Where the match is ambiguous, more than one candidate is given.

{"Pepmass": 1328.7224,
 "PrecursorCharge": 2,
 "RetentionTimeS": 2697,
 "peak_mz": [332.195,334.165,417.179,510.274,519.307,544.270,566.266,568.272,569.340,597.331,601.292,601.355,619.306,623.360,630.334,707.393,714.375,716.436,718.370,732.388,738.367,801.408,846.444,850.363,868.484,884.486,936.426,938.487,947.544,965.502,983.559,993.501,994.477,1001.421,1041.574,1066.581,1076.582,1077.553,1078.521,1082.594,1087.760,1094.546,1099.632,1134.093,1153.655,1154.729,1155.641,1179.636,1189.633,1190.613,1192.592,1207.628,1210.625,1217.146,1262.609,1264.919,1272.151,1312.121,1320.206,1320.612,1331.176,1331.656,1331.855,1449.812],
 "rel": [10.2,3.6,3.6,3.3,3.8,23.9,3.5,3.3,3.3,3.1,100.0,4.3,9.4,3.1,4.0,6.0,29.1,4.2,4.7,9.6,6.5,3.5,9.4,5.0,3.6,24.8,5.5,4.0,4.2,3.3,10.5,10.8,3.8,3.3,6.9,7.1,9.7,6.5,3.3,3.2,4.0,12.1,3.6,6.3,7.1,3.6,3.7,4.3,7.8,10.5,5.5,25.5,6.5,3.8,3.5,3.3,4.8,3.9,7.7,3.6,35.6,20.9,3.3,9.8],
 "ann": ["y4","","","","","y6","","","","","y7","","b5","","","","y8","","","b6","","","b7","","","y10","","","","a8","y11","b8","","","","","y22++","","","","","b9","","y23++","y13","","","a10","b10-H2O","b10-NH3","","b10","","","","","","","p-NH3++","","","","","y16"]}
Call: LLYDNLNFTLPQAGIVGIIGPN(deam)GAGK 0.30

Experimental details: Sampled organism(s): Flavobacterium sp. F52. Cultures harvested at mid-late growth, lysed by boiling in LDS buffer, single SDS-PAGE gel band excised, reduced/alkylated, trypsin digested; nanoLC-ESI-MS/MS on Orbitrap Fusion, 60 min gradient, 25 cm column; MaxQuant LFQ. Sample details: material: whole cells; medium: minimal A medium with glucose. The peptides result from digestion with trypsin. Which instrument? Orbitrap Fusion.